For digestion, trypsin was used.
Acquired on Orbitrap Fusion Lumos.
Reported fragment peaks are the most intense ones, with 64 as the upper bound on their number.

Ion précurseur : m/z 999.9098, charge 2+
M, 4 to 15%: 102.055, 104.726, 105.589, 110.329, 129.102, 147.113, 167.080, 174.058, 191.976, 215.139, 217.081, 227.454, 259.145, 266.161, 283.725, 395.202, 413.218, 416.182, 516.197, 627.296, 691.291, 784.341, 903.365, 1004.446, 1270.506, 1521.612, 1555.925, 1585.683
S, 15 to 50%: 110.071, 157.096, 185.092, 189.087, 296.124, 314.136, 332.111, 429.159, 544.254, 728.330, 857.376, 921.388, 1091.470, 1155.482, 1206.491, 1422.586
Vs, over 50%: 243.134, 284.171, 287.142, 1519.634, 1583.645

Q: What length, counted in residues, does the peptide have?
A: 16 residues in total.

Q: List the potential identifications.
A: [Acetyl]-MIEPSEDSFETM[Oxidation]MEHK (prob. 95%)

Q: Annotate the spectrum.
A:
- y13, 1583.645
- b2, 287.142
- y13-64, 1519.634
- internal-IE, 243.134
- y2, 284.171
- internal-PSED, 429.159
- internal-EPS-18, 296.124
- y12-64, 1422.586
- y4, 544.254
- y9, 1155.482
- imm. H, 110.071
- internal-PS-28, 157.096
- internal-PS, 185.092
- y7-64, 857.376
- internal-SED, 332.111
- internal-EPS, 314.136
- y7, 921.388
- internal-SE-28, 189.087
- y3, 413.218
- y2-18, 266.161
- b3, 416.182
- y5, 691.291
- y10, 1270.506
- internal-PS-18, 167.080
- b1, 174.058
- internal-IE-28, 215.139
- y8-64, 1004.446
- y1-18, 129.102
- internal-SE, 217.081
- internal-PSEDS, 516.197
- y7-18, 903.365
- a2, 259.145
- y3-18, 395.202
- y1, 147.113
- imm. E, 102.055

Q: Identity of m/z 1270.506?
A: The peak at m/z 1270.506 belongs to y10, i.e. the last 10 residues (DSFETMMEHK), charge 1+.